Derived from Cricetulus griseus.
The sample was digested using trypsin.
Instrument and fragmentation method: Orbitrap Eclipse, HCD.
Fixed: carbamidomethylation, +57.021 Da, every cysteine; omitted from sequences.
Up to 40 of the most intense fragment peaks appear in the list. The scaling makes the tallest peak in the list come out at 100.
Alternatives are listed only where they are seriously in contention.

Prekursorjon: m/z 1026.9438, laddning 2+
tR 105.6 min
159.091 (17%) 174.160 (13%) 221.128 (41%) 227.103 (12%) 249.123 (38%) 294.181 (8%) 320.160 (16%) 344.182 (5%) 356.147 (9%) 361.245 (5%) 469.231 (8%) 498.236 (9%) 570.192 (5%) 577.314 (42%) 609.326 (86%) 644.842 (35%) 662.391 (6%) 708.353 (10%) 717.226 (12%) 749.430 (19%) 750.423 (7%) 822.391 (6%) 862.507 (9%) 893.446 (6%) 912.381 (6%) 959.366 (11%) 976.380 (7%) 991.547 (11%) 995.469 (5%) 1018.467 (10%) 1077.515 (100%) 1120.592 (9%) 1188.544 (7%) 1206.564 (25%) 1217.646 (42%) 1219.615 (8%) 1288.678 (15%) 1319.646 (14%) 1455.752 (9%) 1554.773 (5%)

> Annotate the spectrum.
ion	m/z
y2 +FK	294.181
y4 +PW	577.314
y5 +M	708.353
y6 +N	822.391
y7 +A	893.446
y9 +PS	1077.515
y10 +E	1206.564
y11 +L	1319.646
b8	976.380
y10-H2O	1188.544
b5-NH3	570.192
b6-NH3	717.226
b8-CH4SO	912.381
b8-NH3	959.366
Imm-W	159.091

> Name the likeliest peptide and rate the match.
WNGDNM[Oxidation]LEPSANMPWFK (secure)